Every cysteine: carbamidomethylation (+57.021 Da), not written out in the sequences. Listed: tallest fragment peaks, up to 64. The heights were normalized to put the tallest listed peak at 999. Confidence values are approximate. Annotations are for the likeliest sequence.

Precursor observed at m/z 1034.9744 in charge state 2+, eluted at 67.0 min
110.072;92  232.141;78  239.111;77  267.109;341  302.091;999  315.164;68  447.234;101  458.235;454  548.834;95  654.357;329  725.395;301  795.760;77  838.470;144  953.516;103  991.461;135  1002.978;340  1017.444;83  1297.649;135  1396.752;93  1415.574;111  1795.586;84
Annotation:
110.072: imm H
232.141: y2+
239.111: a2+
267.109: b2+
458.235: y4+
654.357: y6+
725.395: y7+
838.470: y8+
953.516: y9+
1002.978: prec-CH4SO++
1297.649: y12+
1396.752: y13+
1415.574: b13+
Hits:
#1 HEM[+15.9949]SGDVACLDIAPVPEGR, near certain, 99%
Modified residues: oxidation on M3
Formula: C85H137N25O31S2
Theoretical neutral mass: 2067.9354 Da
Precursor error: -0.5 ppm
Share of listed intensity explained: 61%
Bond coverage: 9 of 18
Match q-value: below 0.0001
Precursor neutral mass: 2067.934 Da
Residues whose order the peaks leave open: H1-E2, M3-D6, A8-L10, P14-V15, P16-E17, G18-R19

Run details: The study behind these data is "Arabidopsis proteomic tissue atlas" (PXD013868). This one is from Arabidopsis thaliana. The protease used was trypsin. Run on Q Exactive HF, fragmented with HCD.